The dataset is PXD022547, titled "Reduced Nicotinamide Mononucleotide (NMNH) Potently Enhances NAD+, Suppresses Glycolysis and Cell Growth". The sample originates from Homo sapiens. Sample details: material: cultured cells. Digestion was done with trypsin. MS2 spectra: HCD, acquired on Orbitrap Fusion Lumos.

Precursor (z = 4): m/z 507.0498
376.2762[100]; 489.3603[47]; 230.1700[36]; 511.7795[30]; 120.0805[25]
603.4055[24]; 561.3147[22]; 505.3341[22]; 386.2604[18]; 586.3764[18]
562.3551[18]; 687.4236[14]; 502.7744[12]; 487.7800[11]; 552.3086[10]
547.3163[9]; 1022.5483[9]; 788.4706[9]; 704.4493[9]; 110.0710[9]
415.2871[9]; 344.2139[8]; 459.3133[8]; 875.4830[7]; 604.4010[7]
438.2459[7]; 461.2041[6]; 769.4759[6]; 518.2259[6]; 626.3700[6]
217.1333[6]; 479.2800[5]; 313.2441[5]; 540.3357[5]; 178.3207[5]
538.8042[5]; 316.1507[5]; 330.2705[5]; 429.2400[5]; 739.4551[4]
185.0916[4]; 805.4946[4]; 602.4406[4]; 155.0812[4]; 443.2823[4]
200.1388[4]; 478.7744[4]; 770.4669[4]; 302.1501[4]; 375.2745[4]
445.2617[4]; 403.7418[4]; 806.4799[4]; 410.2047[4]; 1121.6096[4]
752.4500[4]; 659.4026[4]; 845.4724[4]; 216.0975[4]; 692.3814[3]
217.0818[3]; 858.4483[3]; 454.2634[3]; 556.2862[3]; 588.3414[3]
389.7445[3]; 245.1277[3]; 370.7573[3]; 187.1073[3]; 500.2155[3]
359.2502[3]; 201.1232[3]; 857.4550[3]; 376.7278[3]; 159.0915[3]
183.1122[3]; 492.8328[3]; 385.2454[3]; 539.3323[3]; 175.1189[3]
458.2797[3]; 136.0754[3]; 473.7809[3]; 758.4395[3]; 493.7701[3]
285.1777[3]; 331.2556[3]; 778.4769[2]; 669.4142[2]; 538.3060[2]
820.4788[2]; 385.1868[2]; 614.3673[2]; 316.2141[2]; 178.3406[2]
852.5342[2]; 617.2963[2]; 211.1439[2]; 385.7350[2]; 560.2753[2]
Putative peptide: FK(+229.16)GPFTDVVTTNLK(+229.16)
Chance of being right: 99%
Calculated mass: 2024.1712 Da
Bonds covered: 12 of 13
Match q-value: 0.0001
Organism: Homo sapiens
Observed mass: 2024.170 Da
Ions assigned: 120.0805: immonium F | 155.0812: int(GP) | 183.1122: int(VT-H2O) | 201.1232: int(VT) | 216.0975: int(TN) | 217.0818: int(TD) | 217.1333: int(PF-CO) | 230.1700: whole tag | 245.1277: int(PF) | 302.1501: int(GPF) | 316.1507: int(TDV) | 344.2139: y4-NH3(2+) | 359.2502: y1-NH3 | 376.2762: y1 | 403.7418: b5(2+) | 415.2871: int(K(+229.16)G) | 445.2617: b6-H2O(2+) | 454.2634: b6(2+) | 461.2041: int(PFTD) | 489.3603: y2 | 502.7744: b7-H2O(2+) | 505.3341: b2 | 511.7795: b7(2+) | 552.3086: b8-H2O(2+) | 560.2753: int(PFTDV) | 561.3147: b8(2+) | 562.3551: b3 | 586.3764: y3-NH3 | 603.4055: y3 | 659.4026: b4 | 687.4236: y4-NH3 | 704.4493: y4 | 778.4769: a5 | 788.4706: b5-H2O | 805.4946: y5 | 806.4799: b5 | 1022.5483: b7 | 1121.6096: b8